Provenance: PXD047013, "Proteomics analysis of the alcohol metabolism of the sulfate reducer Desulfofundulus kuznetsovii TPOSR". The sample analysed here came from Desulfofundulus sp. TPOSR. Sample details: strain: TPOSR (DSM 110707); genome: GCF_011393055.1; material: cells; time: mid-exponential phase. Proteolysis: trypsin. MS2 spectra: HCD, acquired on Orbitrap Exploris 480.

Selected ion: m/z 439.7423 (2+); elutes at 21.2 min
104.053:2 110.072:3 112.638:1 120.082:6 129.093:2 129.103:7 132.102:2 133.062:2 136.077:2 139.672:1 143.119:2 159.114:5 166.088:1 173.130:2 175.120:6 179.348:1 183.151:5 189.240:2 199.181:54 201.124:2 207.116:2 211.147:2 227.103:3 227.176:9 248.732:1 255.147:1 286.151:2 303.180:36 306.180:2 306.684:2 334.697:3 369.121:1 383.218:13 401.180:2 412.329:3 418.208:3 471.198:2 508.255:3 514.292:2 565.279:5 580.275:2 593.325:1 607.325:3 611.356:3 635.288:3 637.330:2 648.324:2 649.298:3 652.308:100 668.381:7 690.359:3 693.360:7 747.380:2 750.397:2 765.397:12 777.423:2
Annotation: 120.082 -> imm. F, 173.130 -> int. IS-CO, 175.120 -> y1, 199.181 -> a2, 201.124 -> int. IS, 227.176 -> b2, 286.151 -> y2-NH3, 303.180 -> y2, 401.180 -> y3-NH3, 418.208 -> y3, 565.279 -> y4, 635.288 -> y5-NH3, 652.308 -> y5, 747.380 -> y6-H2O, 765.397 -> y6
Best candidate: LISFDQR [near certain]
Mods: none
Calculated monoisotopic mass: 877.4658 Da
Precursor mass error: +4.9 ppm
Share of listed intensity explained: 68%
Cleavages seen: 6 of 6